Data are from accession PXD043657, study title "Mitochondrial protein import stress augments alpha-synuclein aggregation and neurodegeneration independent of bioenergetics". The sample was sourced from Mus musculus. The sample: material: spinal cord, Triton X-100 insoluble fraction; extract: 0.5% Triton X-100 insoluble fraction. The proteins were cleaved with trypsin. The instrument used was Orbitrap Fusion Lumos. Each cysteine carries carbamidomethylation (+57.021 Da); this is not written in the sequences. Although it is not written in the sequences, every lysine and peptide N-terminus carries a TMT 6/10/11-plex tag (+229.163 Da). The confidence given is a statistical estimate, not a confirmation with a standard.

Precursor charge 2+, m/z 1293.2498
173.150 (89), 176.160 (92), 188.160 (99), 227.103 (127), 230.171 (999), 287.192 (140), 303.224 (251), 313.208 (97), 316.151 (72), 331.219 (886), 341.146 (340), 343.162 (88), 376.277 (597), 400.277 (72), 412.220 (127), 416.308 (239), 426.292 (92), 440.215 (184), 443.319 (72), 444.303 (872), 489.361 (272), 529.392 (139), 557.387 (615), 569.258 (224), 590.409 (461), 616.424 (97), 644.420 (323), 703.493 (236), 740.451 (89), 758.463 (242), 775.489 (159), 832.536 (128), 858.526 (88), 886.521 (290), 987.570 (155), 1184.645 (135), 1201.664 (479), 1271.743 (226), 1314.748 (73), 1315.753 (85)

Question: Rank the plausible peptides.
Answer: TILSNQTVDIPENVEITLK
Posterior probability: 0.99

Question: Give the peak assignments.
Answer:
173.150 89 ?
176.160 92 ?
188.160 99 ?
227.103 127 internal PE
230.171 999 tag ion
287.192 140 ?
303.224 251 a1
313.208 97 ?
316.151 72 internal TVD
331.219 886 b1
341.146 340 internal PEN
343.162 88 internal ENV
376.277 597 y1
400.277 72 ?
412.220 127 ?
416.308 239 a2
426.292 92 b2-H2O
440.215 184 internal PENV
443.319 72 ?
444.303 872 b2
489.361 272 y2
529.392 139 a3
557.387 615 b3
569.258 224 internal PENVE
590.409 461 y3
616.424 97 a4
644.420 323 b4
703.493 236 y4
740.451 89 b5-H2O
758.463 242 b5
775.489 159 ?
832.536 128 y5
858.526 88 a6
886.521 290 b6
987.570 155 b7
1184.645 135 b9-NH3
1201.664 479 b9
1271.743 226 y9
1314.748 73 b10
1315.753 85 b10 isotope